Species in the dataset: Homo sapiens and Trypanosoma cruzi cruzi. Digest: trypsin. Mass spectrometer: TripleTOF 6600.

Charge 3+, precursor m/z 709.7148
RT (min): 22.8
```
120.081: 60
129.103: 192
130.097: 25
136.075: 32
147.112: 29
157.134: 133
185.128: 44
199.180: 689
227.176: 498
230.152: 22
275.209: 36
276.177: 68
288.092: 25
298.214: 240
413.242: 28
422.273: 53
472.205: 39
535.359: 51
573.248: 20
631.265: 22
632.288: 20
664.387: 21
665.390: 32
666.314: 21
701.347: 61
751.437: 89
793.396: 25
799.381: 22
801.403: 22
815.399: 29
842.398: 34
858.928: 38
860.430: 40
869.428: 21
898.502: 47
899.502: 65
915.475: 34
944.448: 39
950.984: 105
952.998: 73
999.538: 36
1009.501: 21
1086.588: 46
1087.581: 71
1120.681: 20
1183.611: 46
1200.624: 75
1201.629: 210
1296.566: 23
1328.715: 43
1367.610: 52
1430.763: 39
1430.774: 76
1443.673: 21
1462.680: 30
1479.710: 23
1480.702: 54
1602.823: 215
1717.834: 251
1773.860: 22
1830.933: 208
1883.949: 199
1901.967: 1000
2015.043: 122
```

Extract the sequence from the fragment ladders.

Precursor m/z = 709.7148, charge = 3+, neutral mass = 2126.123 Da.

y series, read from the C-terminus, starting from water plus a proton (19.018):
y1 147.112: +128.094 = K
y2 275.209: +128.097 = K
y3 422.273: +147.064 = F
y4 535.359: +113.086 = L/I
y6 751.437: +216.078 = a gap that could be D + T, or E + S
y7 898.502: +147.065 = F
y8 999.538: +101.036 = T
y9 1086.588: +87.050 = S
y10 1200.624: +114.036 = N
y11 1328.715: +128.091 = K
Last y ion to MH+: 798.41 = unidentified residues

b ladder, read from the N-terminal end, beginning with a proton (1.007):
b2 227.176: +226.169 = a mass that would fit L/I + L/I
b3 298.214: +71.038 = A

Across the two ladders, b 298.214 to the complement of y 1328.715: 501.21 = unidentified residues

Partial sequence: [226.169 Da]A[501.21 Da]KNSTF[216.078 Da]LFKK. L is written for L/I.

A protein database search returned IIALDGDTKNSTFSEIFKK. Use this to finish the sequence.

226.169: II, 226.168 by calculation
501.21: LDGDT, 501.207 by calculation
216.078: SE, 216.075 by calculation
Its calculated mass is 2126.126 Da, and the precursor gives 2126.123.

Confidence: 99%
Fragment assignments:
ion	m/z
a2	199.18
b2	227.18
b3	298.21
y17-NH3	1883.95
y1-H2O	129.10
int(IA-CO)	157.13
y17^2	950.98
y6	751.44
y10	1200.62
immonium F	120.08
y3	422.27
y4	535.36
y7	898.50
y9	1086.59
y10-NH3	1183.61
int(IA)	185.13
y11	1328.72
y15^2	858.93
y2	275.21
y8	999.54
y16^2	915.48
y1	147.11
int(IALD)	413.24
y14^2	801.40